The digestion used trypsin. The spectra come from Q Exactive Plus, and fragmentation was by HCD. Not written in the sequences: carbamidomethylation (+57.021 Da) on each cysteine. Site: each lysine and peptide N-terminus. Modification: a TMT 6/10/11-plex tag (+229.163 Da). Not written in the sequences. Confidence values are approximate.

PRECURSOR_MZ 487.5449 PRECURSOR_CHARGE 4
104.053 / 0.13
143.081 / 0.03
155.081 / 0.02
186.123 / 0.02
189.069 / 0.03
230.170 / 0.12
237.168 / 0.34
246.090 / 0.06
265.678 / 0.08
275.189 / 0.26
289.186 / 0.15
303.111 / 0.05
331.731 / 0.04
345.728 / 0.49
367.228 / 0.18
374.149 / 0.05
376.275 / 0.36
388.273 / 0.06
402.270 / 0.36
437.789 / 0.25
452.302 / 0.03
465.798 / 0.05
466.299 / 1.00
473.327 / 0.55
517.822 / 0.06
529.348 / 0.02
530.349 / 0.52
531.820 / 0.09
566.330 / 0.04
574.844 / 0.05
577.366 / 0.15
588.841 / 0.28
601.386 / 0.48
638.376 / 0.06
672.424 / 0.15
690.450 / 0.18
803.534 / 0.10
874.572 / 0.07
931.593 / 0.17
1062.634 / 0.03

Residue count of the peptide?
Length: 15 residues.

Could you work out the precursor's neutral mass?
1946.150 Da = 4 × (m/z − 1.00728).

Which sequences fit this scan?
#1 HPILLAGMNVAAGPK (secure)

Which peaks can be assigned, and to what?
104.053 M immonium, 143.081 int(AA), 155.081 int(GP), 189.069 int(GM), 230.170 whole tag, 237.168 y2(2+), 246.090 int(MN), 265.678 y3(2+), 289.186 b3(2+), 303.111 int(GMN), 345.728 b4(2+), 367.228 b1, 374.149 int(AGMN), 376.275 y1, 402.270 b5(2+), 437.789 b6(2+), 466.299 b7(2+), 473.327 y2, 530.349 y3, 531.820 b8(2+), 577.366 b3, 588.841 b9(2+), 601.386 y4, 638.376 b10(2+), 672.424 y5, 690.450 b4, 803.534 b5, 874.572 b6, 931.593 b7, 1062.634 b8

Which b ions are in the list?
b1, b3, b4, b5, b6, b7, b8, b9 and b10.

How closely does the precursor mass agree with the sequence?
The m/z calculates to 487.5458, so the error is -1.9 ppm.